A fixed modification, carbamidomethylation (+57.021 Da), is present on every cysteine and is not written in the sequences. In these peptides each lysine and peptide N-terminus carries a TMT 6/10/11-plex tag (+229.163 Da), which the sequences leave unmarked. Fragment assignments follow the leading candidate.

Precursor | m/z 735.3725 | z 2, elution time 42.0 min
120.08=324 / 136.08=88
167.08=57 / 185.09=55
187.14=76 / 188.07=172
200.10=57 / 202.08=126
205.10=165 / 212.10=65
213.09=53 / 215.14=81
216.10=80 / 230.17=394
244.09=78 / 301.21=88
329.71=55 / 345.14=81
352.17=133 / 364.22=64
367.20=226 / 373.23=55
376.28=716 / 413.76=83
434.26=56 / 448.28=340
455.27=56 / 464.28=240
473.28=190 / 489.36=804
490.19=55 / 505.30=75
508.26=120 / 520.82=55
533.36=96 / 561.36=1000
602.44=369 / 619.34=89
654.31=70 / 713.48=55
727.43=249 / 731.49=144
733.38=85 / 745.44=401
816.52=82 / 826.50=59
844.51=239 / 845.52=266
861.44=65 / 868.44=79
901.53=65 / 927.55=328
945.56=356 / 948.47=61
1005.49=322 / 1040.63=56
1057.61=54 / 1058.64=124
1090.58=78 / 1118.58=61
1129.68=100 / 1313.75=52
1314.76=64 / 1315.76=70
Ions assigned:
y1 +W: 205.10
y2 +F: 352.17
b2 +FG: 434.26
b3 +A: 505.30
b4 +N: 619.34
b5 +N: 733.38
b6 +Q: 861.44
b7 +S: 948.47
b8 +G: 1005.49
b9 +I: 1118.58
a9: 1090.58
imm F: 120.08
intact tag: 230.17
Top hit: FGANNQSGIFW - fairly high, 90%
Calculated monoisotopic mass: 1468.7302 Da
Bond coverage: 9 of 10
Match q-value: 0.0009
Neutral mass: 1468.730 Da
Specificity: one end was not made by the enzyme
Residues whose order the peaks leave open: F1-G2

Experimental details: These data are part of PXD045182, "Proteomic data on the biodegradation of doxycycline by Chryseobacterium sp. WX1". The sample material stems from Chryseobacterium sp. P567. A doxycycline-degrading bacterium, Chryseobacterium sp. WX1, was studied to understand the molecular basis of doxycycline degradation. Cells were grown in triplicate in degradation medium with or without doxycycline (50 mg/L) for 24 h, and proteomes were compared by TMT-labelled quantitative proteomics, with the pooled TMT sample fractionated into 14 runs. Proteins were proteolysed with trypsin. Instrument: Orbitrap Exploris 480, HCD.